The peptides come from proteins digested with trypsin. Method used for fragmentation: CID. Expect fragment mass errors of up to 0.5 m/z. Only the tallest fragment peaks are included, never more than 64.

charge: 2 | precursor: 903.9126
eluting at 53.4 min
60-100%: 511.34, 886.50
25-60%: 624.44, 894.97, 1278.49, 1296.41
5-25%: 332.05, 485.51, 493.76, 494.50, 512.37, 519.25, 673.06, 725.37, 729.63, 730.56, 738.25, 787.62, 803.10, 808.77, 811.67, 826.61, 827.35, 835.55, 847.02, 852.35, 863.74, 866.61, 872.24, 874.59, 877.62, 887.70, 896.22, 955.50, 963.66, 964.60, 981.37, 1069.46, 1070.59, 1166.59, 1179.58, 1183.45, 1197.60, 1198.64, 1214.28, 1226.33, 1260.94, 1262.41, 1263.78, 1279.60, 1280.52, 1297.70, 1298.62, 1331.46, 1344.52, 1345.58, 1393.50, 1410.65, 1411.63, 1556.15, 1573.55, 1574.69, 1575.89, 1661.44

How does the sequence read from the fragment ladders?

The 2+ precursor at m/z 903.9126 corresponds to a neutral mass of 1805.811 Da.

y series, read from the C-terminus, beginning at water plus a proton (19.018):
y(n) 511.34: +492.32 = an unassigned stretch
y(n) 624.44: +113.10 = L/I
y(n) 725.37: +100.93 = T
y(n) 826.61: +101.24 = T
y(n) 955.50: +128.89 = E
y(n) 1069.46: +113.96 = N
y(n) 1197.60: +128.14 = K/Q
y(n) 1344.52: +146.92 = possibly F, or M(+15.99)
Interval from the last y ion to the full peptide (MH+): 462.30 = an unassigned stretch

The b series is read from the N-terminus and starts from a proton (1.007):
b(n) 738.25: +737.24 = an unassigned stretch
b(n) 852.35: +114.10 = N
b(n) 981.37: +129.02 = E
b(n) 1183.45: +202.08 = possibly A + M, or C + V, or D + S, or T + T
b(n) 1296.41: +112.96 = L/I
b(n) 1410.65: +114.24 = N
b(n) 1573.55: +162.90 = Y
How far from the last b ion to MH+ minus water? 215.26 = possibly K/Q + S, or N + T

The steps fix [gap 462.30][gap 146.92](K/Q)NETTLNY[gap 215.26], where a mass stands for residues that they leave open. Any L could be I.

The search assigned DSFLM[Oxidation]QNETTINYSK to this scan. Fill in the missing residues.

DSFL accounts for the 462.30 gap (calc. 462.211).
M[Oxidation] accounts for the 146.92 gap (calc. 147.035).
SK accounts for the 215.26 gap (calc. 215.127).
The peptide's calculated mass is 1805.814 Da.

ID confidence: 99%
Fragment ions:
* 511.34 = y4
* 894.97 = p-H2O++
* 1296.41 = b11
* 1278.49 = b11-H2O
* 624.44 = y5
* 803.10 = y13++
* 826.61 = y7
* 1574.69 = b13 M+1
* 729.63 = y12++
* 1573.55 = b13
* 1344.52 = y11
* 1197.60 = y10
* 1166.59 = b10-NH3
* 512.37 = y4 M+1
* 1069.46 = y9
* 673.06 = y11++
* 955.50 = y8
* 1198.64 = y10 M+1
* 981.37 = b8
* 1179.58 = y10-H2O
* 852.35 = b7
* 725.37 = y6
* 1070.59 = y9 M+1
* 1410.65 = b12
* 1393.50 = b12-NH3
* 332.05 = b3-H2O
* 738.25 = b6
* 1183.45 = b10